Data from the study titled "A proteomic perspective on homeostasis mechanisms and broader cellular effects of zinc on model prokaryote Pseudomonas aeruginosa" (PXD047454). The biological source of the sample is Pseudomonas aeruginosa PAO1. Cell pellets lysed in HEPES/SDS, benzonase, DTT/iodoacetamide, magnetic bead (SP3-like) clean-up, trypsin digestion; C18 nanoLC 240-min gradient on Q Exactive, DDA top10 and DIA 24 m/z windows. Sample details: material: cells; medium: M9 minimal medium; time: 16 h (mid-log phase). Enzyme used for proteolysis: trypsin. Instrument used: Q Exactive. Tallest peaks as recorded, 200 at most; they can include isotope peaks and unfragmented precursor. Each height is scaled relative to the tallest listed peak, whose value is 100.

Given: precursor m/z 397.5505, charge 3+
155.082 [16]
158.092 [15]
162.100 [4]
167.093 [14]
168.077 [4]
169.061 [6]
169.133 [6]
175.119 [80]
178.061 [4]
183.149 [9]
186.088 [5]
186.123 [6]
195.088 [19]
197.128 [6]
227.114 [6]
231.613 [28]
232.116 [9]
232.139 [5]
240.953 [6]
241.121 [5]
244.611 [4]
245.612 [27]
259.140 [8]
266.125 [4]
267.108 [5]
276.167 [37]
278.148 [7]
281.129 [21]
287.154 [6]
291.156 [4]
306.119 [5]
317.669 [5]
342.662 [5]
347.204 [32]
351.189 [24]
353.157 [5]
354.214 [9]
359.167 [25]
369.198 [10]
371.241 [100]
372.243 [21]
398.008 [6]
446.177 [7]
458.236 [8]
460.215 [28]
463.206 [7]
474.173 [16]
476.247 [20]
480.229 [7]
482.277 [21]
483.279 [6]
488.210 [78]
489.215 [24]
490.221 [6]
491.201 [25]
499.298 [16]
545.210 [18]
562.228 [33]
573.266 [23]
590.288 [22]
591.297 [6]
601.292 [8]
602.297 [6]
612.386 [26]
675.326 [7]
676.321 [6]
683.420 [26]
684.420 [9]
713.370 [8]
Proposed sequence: QGQGHALQPVR (0.99)
Mass error: -1.6 ppm
Intensity explained: 48%
Bond coverage: 6 of 10
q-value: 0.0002
Protein: Long-chain-fatty-acid--CoA ligase (fadD2, Q9HYU3)
Species: Pseudomonas aeruginosa
Neutral mass: 1189.630 Da
Matched peaks: 158.092 a2, 167.093 internal GH-CO, 168.077 b2-H2O, 169.061 b2-NH3, 169.133 internal PV-CO, 175.119 y1, 186.088 b2, 186.123 y3(2+), 195.088 internal GH, 197.128 internal PV, 245.612 b5-H2O(2+), 266.125 internal GHA, 281.129 b6-H2O(2+), 353.157 b4-H2O, 354.214 y3-NH3, 371.241 y3, 372.243 y3+i, 482.277 y4-NH3, 483.279 y4-NH3+i, 491.201 b5-NH3, 499.298 y4, 562.228 b6-NH3, 612.386 y5, 675.326 b7-NH3, 683.420 y6, 684.420 y6+i